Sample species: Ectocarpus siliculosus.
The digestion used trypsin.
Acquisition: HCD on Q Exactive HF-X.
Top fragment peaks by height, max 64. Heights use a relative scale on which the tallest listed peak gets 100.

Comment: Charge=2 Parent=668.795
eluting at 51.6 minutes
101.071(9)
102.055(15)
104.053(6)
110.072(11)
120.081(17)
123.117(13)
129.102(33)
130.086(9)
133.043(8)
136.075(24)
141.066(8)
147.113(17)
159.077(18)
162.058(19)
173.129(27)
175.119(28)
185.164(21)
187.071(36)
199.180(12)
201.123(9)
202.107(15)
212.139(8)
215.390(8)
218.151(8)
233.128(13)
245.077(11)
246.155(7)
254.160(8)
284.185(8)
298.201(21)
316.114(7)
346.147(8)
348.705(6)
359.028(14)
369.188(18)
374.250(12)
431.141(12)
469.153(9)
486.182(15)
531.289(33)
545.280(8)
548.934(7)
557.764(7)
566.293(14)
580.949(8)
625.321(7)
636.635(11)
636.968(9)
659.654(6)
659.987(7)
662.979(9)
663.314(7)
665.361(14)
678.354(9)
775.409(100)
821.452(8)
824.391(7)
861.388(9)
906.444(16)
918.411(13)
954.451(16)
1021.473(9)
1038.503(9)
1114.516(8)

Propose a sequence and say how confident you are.
GEEDMPFPSATR, confident

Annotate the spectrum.
mz,ion
102.055,Imm-E
104.053,Imm-M
120.081,Imm-F
159.077,a2
175.119,y1
187.071,b2
316.114,b3
431.141,b4
531.289,y5
678.354,y6
775.409,y7
906.444,y8
1021.473,y9
Another precursor seems to contribute: PGKENVVQIGC(cam)GVVGGAYAK [z=3] - y1 147.113, y2 218.151, y6 566.293, y7 665.361, y9 821.452, y11 1038.503